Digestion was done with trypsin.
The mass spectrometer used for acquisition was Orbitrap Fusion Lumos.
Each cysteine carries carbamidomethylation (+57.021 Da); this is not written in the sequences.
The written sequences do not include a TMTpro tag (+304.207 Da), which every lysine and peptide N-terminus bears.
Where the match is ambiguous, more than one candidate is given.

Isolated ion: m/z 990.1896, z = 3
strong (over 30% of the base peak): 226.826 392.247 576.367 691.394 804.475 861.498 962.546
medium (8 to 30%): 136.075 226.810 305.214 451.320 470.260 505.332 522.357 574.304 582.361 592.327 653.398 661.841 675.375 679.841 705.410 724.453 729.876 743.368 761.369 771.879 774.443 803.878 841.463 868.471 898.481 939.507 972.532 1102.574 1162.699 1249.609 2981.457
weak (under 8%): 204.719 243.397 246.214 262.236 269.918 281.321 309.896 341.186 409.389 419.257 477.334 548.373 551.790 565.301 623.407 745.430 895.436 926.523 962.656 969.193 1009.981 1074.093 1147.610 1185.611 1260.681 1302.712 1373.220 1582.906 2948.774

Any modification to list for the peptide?
Affirmative: oxidation on M8.

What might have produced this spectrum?
TGELYAYM(ox)HYGVTPDLLTTAK [0.99]

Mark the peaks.
- 451.320: y(1)
- 522.357: y(2)
- 623.407: y(3)
- 724.453: y(4)
- 1162.699: y(8)
- 1582.906: y(12)
- 592.327: b(3)
- 705.410: b(4)
- 868.471: b(5)
- 939.507: b(6)
- 1102.574: b(7)
- 1249.609: b(8)
- 803.878: b(11)(2+)
- 1009.981: b(15)(2+)
- 505.332: y(2)-NH3
- 1185.611: b(8)-CH4SO
- 136.075: imm. Y
- 305.214: cleaved tag

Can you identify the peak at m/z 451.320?
It is y(1) at m/z 451.320: the last residue (K), charge 1+.